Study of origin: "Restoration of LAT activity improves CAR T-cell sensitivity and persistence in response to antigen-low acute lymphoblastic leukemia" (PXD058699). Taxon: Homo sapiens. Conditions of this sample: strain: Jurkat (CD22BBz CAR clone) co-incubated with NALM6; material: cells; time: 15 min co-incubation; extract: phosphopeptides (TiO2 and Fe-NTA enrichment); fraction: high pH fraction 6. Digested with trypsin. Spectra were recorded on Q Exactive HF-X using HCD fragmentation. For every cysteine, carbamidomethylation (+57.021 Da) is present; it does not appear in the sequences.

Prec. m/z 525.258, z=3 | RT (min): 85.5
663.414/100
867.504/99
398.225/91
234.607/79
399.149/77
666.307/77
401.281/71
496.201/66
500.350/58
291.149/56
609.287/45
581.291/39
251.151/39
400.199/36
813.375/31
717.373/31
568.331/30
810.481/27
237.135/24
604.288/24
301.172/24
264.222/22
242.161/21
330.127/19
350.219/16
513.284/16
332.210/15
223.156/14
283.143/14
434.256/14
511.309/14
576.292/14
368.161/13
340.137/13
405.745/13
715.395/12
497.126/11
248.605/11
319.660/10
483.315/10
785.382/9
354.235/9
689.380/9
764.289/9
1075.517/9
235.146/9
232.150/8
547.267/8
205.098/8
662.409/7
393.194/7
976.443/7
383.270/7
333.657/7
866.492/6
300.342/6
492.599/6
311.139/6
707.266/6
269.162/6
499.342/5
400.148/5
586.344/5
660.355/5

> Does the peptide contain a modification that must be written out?
Yes. Modification(s): phosphorylation on S1, a heavy SILAC label on R2, phosphorylation on S3 and a SILAC label on K12.

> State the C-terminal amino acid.
K, lysine.

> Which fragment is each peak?
y2 +LK(+4.03)	264.222
y3 +H	401.281
y4 +V	500.350
y5 +Y	663.414
y5++	332.210
y6 +F	810.481
y6++	405.745
y7 +G	867.504
y7++	434.256
b2 +S(+79.97)R(+6.02)	330.127
b3 +S(+79.97)	497.126
b5 +PL	707.266
b6 +G	764.289
y3-H2O	383.270
b2-H3PO4	232.150
b3-H3PO4	399.149
b4-H3PO4	496.201
b4-H3PO4++	248.605
b5-H3PO4	609.287
b6-H3PO4	666.307
b6-H3PO4++	333.657
b7-H3PO4	813.375
b8-H3PO4	976.443
b9-H3PO4	1075.517
prec-H3PO4+++	492.599
internal GF	205.098
internal HL-CO	223.156
internal VH	237.135
internal HL	251.151
internal FY-CO	283.143
internal FY	311.139
internal VHL	350.219
internal GFY	368.161
internal YVH	400.199
internal YVHL	513.284
internal FYVH	547.267

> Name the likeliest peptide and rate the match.
  S(+79.97)R(+6.02)S(+79.97)PLGFYVHLK(+4.03) | almost certain

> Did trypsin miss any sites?
No missed sites.

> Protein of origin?
RNA-binding protein 12B (RBM12B, Q8IXT5), residues 278 to 289.